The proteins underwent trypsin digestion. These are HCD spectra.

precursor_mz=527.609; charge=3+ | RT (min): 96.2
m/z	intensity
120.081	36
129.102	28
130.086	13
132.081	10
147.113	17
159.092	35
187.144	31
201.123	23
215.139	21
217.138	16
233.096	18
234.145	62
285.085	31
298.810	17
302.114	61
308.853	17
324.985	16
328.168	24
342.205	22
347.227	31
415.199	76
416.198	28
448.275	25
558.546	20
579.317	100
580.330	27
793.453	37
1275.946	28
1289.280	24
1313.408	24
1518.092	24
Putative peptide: WDLLMETIMTLSK (high, 99%)
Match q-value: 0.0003
Measured neutral mass: 1579.805 Da
Residues whose order the peaks leave open: W1-D2, L4-E6, T7-I8
What each peak is: 579.317 is y(5); 415.199 is b(3); 234.145 is y(2); 302.114 is b(2); 793.453 is y(7); 159.092 is W immonium; 347.227 is y(3); 187.144 is internal TI-CO; 129.102 is y(1)-H2O; 448.275 is y(4); 201.123 is internal LS; 342.205 is internal DLL; 215.139 is internal TI; 233.096 is internal MT; 147.113 is y(1); 130.086 is y(1)-NH3